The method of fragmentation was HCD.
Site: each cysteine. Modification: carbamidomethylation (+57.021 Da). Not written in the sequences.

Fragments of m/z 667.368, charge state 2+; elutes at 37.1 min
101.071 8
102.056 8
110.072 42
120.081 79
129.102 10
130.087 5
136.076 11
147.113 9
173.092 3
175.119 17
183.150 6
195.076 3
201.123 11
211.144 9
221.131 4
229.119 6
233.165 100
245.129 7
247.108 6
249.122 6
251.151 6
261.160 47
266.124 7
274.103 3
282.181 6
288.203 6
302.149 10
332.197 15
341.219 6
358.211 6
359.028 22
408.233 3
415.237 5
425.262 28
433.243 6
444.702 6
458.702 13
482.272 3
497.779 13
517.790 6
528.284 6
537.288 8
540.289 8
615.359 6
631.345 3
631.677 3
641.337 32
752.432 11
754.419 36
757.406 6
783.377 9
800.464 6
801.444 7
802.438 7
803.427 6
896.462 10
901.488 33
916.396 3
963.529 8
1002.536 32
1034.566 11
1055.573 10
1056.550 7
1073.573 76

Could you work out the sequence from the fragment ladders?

The neutral mass calculated from the precursor m/z 667.368 and charge 2+ is 1332.721 Da.

For the y series, read from the C-terminus and start from water plus a proton (19.018):
y1 175.119: +156.101 = R
y2 288.203: +113.084 = L/I
y3 425.262: +137.059 = H
y4 540.289: +115.027 = D
y5 641.337: +101.048 = T
y6 754.419: +113.082 = L/I
y7 901.488: +147.069 = F
y8 1002.536: +101.048 = T
y9 1073.573: +71.037 = A
Last y ion to MH+: 260.16 = a gap (could be F + L/I, in either order)

b series, N-terminal residue first, counted from a proton (1.007):
b2 261.160: +260.153 = a gap (could be F + L/I, in either order)
b3 332.197: +71.037 = A
b4 433.243: +101.046 = T

From these steps alone: {260.153}ATFLTDHLR. L stands for leucine or isoleucine, which have the same mass.

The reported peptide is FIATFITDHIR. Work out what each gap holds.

FI weighs 260.152, for the gap of 260.153.
The whole peptide comes to 1332.719 Da, against 1332.721 measured.

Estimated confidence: confident
Fragment annotation: 233.165 = a_2 | 120.081 = immonium F | 1073.573 = y_9 | 261.160 = b_2 | 110.072 = immonium H | 754.419 = y_6 | 901.488 = y_7 | 1002.536 = y_8 | 641.337 = y_5 | 425.262 = y_3 | 175.119 = y_1 | 332.197 = b_3 | 1055.573 = y_9-18 | 537.288 = y_9(2+) | 540.289 = y_4 | 1056.550 = y_9-17 | 433.243 = b_4 | 528.284 = y_9-18(2+) | 249.122 = internal TF | 251.151 = internal HI | 288.203 = y_2 | 415.237 = b_4-18 | 173.092 = internal AT | 408.233 = y_3-17